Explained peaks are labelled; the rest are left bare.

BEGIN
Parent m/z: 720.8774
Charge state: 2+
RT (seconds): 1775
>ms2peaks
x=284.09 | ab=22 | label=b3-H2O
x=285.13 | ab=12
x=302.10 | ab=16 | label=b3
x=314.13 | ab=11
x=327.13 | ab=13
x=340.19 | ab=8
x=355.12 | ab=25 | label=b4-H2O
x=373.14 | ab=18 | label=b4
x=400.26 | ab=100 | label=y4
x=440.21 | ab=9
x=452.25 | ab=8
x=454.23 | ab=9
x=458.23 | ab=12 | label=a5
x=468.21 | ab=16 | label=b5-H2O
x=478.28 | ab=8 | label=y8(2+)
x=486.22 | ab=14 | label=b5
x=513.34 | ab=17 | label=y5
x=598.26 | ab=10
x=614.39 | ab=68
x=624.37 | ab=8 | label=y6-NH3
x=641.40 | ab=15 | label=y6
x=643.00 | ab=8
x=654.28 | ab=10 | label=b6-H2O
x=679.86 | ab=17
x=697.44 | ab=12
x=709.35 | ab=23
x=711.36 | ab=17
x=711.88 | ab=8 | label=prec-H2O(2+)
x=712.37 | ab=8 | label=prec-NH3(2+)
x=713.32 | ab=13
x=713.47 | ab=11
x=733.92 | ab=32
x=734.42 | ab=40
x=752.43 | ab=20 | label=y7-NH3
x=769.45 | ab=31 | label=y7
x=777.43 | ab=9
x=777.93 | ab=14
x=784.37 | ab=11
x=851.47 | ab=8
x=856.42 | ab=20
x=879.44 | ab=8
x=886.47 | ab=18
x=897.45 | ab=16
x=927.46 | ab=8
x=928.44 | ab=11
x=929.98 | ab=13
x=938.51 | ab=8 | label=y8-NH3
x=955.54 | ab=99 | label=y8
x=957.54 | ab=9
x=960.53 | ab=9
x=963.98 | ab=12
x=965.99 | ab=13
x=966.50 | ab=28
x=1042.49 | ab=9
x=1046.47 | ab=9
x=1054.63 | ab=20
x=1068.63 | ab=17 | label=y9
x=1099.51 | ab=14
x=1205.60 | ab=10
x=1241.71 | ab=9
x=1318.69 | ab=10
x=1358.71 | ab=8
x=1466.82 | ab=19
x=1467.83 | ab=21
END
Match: EGDALWQQLPVGK (0.99)
Molecular formula: C65H101N17O20; Explained intensity: 42%; Source protein: Aconitate hydratase (acnA, Q1DCK3); Organism: Myxococcus xanthus; Neutral mass: 1439.740 Da; Specificity: one end was not made by the enzyme

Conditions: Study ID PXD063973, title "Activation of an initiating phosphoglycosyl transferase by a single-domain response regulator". Sample source (organism): Myxococcus xanthus DK 1622. Experimental condition: strain: DK1622 background; material: cells. Proteolysis: trypsin. Fragment spectra were generated by HCD and measured on Orbitrap Exploris 480.